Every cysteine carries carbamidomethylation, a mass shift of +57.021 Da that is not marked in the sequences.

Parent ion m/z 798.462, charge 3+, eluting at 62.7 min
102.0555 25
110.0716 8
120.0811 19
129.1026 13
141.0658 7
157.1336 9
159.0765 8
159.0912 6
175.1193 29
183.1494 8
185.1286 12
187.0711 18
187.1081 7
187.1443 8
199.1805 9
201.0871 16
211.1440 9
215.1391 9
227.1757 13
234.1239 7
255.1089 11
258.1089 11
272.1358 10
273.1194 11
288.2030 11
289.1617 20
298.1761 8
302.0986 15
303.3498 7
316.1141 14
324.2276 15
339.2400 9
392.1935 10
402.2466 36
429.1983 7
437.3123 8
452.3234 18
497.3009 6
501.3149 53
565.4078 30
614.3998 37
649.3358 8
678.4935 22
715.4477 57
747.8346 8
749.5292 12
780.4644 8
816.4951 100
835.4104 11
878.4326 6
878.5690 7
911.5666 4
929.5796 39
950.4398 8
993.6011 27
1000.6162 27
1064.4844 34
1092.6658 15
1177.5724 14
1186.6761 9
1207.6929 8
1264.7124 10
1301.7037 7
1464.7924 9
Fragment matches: y1 175.1193 | y2 289.1617 | y3 402.2466 | y4 501.3149 | y5 614.3998 | y6 715.4477 | y7 816.4951 | y8 929.5796 | y9 1000.6162 | y11 1186.6761 | y12 1301.7037 | b3 339.2400 | b4 452.3234 | b5 565.4078 | b6 678.4935 | b7 749.5292 | b8 878.5690 | b9 993.6011 | b9++ 497.3009 | b10 1092.6658 | b11 1207.6929 | b12 1264.7124 | b14 1464.7924 | y2-NH3 272.1358 | y8-H2O 911.5666 | int(IA-CO) 157.1336 | int(GE-CO) 159.0765 | int(PL-CO) 183.1494 | int(IA) 185.1286 | int(GE) 187.0711 | int(LT-CO) 187.1443 | int(LL-CO) 199.1805 | int(AE) 201.0871 | int(PL) 211.1440 | int(LT) 215.1391 | int(LL) 227.1757 | int(GEA) 258.1089 | int(DGE) 302.0986 | int(AED) 316.1141 | int(PLL) 324.2276 | int(IAED) 429.1983 | int(PLLI) 437.3123 | E immonium 102.0555
Rank 1: KPLLIIAEDVDGEALTTLVLNR
Estimated probability: 99%
Other possibilities: none
Modifications: none
Molecular formula: C107H185N27O34
Calculated monoisotopic mass: 2392.3577 Da
Cleavages seen: 19 of 21
Observed mass: 2392.364 Da

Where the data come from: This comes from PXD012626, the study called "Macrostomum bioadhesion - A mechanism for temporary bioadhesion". The analysed material came from Macrostomum lignano. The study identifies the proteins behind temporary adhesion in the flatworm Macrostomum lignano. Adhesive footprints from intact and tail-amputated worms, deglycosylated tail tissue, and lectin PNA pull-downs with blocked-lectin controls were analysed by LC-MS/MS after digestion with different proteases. Enzyme: trypsin. Instrument: Q Exactive; fragmentation: HCD.